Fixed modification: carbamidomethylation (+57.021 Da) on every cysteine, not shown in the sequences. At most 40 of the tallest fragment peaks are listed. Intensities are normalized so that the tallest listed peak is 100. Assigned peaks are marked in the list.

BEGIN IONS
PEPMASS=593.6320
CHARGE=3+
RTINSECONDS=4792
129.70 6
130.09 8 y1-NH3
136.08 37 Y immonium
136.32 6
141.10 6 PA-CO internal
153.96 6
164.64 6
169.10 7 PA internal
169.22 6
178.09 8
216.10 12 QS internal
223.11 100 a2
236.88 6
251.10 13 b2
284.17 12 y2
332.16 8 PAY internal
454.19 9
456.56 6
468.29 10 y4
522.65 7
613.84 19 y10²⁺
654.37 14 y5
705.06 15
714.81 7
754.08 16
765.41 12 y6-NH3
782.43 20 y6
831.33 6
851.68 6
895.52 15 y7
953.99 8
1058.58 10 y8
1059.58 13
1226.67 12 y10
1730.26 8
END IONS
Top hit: SYQSSPAYIQWLAHK
Conf.: 99%
Molecular formula: C83H119N21O23
Error: -2.6 ppm
Matched intensity: 68%
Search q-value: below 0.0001
Order not shown by the fragments: S1-Y2, Q3-S5, P6-A7, L12-A13, H14-K15

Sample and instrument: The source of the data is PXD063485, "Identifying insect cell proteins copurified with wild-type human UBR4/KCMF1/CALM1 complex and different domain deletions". The material is from Trichoplusia ni. Digest: trypsin. Peptides were fragmented with HCD and the spectra were recorded on Orbitrap Exploris 480.